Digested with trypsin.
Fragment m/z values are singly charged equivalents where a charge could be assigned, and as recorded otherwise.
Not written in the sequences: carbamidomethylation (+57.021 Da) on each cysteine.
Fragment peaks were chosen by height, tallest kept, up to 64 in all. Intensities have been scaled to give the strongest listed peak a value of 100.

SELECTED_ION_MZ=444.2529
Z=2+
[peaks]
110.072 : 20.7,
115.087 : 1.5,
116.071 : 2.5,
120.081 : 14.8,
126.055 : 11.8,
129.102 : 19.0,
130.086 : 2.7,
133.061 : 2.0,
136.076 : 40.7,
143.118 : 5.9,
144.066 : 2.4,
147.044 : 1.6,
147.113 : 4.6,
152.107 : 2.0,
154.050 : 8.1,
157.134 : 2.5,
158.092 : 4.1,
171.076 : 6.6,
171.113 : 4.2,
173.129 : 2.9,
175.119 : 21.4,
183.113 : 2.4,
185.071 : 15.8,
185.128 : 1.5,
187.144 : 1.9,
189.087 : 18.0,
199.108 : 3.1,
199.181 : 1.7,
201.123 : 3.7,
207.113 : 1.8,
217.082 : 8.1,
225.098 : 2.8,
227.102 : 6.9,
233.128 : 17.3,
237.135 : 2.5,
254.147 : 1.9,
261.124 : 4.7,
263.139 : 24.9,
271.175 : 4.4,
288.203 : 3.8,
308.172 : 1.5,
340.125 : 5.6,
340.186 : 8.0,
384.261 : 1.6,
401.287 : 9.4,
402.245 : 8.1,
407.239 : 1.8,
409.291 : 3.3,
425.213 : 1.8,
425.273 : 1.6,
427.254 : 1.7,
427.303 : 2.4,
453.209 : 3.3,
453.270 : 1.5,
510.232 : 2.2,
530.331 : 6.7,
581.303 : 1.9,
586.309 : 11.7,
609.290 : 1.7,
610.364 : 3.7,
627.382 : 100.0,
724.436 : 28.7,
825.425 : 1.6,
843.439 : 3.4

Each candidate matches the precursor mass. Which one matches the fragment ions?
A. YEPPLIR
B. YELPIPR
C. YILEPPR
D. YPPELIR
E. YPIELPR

Choice D, YPPELIR. A count of matched b and y ions gives 4 for A, 2 for B, 2 for C, 7 for D and 4 for E.

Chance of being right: 99%
Matched peaks:
mz,ion
136.076,imm(Y)
158.092,y1-17
175.119,y1
199.108,PE-28 internal
227.102,PE internal
233.128,a2
261.124,b2
271.175,y2-17
288.203,y2
340.186,PEL internal
384.261,y3-17
401.287,y3
453.270,PELI internal
530.331,y4
627.382,y5
724.436,y6